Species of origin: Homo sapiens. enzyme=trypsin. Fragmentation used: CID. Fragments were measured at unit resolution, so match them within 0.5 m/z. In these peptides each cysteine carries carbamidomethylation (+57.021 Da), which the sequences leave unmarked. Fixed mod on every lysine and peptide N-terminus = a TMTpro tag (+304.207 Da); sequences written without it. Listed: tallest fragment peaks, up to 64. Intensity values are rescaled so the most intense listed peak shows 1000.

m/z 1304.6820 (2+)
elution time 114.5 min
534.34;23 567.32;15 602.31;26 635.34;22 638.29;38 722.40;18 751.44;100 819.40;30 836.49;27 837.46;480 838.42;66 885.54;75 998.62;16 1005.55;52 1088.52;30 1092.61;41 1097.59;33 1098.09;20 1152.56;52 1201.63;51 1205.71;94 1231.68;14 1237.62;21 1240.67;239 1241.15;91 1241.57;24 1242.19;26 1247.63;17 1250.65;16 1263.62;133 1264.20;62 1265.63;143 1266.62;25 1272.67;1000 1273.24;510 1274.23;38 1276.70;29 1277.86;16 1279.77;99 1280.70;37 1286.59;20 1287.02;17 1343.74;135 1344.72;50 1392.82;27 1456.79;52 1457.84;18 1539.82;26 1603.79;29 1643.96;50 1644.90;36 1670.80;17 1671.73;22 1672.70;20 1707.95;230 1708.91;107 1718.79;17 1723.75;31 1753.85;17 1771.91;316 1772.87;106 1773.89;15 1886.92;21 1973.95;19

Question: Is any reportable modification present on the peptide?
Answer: Yes - oxidation on M8 and oxidation on M12.

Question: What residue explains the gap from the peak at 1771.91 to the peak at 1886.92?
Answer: The gap comes to 115.01. The residue that fits is aspartate (D), residue mass 115.03.

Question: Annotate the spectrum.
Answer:
mz,ion
602.31,y6+
885.54,y9+ +GLL
998.62,y10+ +I
1343.74,y13+ +PTM(ox)
1456.79,y14+ +L
1603.79,y15+ +M(ox)
1771.91,y17+ +PA
1886.92,y18+ +D
534.34,b2+ +TQ
635.34,b3+ +T
722.40,b4+ +S
837.46,b5+ +D
1005.55,b7+ +PA
1152.56,b8+ +M(ox)
1265.63,b9+ +L
1723.75,b13+
819.40,b5-H2O+
1247.63,b9-H2O+
1237.62,a9+
838.42,b5+ iso1
1266.62,b9+ iso1
1457.84,y14+ iso1
1772.87,y17+ iso1

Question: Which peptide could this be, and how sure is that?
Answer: TQTSDPAM(ox)LPTM(ox)IGLLAEAGVR [99%]

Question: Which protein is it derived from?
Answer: D-3-phosphoglycerate dehydrogenase (PHGDH, O43175), residues 470 to 491.